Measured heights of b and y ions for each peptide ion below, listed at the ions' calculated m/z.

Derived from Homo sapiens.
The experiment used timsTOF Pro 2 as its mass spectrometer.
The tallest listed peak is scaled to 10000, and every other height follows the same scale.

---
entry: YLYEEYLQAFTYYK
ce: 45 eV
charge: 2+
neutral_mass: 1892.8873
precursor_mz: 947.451
moz: [277.155,310.176,440.218,473.239,569.261,574.287,698.303,721.356,792.393,861.367,920.451,974.451,1033.535,1102.509,1173.546,1196.599,1320.615,1325.641,1421.662,1454.684,1584.726,1617.747]
intensity: [7681,6963,5249,8672,4531,6411,9282,6465,6021,3259,6021,1492,10000,1824,3811,4419,3923,8784,4365,4973,2155,2487]
label: ["b2","y2","b3","y3","b4","y4","b5","y5","y6","b6","y7","b7","y8","b8","b9","y9","b10","y10","b11","y11","b12","y12"]

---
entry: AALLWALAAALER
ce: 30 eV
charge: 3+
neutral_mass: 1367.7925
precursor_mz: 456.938
moz: [304.162,417.246,488.283,559.320,626.366,630.357,743.441]
intensity: [7461,3730,3650,10000,6113,8491,4683]
label: ["y2","y3","y4","y5","b6","y6","y7"]

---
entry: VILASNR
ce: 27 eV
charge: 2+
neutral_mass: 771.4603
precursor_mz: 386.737
moz: [213.160,289.162,376.194,447.231,560.315,673.399]
intensity: [1196,1355,1318,3674,10000,3210]
label: ["b2","y2","y3","y4","y5","y6"]